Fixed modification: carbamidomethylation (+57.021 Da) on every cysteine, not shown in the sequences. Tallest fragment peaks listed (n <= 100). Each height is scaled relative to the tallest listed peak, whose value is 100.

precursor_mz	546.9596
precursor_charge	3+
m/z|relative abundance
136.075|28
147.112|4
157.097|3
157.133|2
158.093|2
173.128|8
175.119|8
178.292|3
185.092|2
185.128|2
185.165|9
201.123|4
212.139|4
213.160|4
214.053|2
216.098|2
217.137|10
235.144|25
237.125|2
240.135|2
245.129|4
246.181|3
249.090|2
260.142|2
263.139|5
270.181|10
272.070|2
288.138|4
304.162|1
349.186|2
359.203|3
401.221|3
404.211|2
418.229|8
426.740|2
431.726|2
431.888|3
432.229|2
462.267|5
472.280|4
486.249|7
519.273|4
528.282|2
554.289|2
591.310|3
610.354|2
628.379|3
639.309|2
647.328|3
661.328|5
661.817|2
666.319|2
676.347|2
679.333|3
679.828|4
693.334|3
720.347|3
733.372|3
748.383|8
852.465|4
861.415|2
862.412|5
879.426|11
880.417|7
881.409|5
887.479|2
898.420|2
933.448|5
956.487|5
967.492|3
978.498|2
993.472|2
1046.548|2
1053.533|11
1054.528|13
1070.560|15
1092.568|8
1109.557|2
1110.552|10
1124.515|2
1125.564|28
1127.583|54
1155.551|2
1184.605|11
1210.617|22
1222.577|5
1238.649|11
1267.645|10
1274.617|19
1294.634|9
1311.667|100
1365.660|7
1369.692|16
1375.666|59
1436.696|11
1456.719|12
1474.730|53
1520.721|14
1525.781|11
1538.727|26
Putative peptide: IK(fo)MIASDSHRPEVK
How sure: toss-up
Lower-ranked matches: (fo)-IKMIASDSHRPEVK [long shot]
Same sequence; the site is what is uncertain.
Observed mass: 1637.857 Da
Annotated peaks, taking the likeliest candidate: 147.11 (y1); 246.18 (y2); 270.18 (b2); 401.22 (b3); 418.23 (y7-NH3 2+); 426.74 (y7 2+); 472.28 (y4); 628.38 (y5); 676.35 (y12-H2O 2+); 852.47 (y7); 967.49 (y8); 993.47 (b9-H2O); 1054.53 (y9); 1125.56 (y10); 1238.65 (y11); 1369.69 (y12); 1375.67 (b12-H2O); 1525.78 (y13)

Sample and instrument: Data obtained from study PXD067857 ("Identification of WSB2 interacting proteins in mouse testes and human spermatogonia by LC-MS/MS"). Organisms in this study: Homo sapiens and Mus musculus. Experimental condition: material: testis lysate; treatment: control IgG pull-down. Protease: trypsin. Instrument: Orbitrap Fusion Lumos. The software merged each recognised isotope cluster into one peak at charge 1.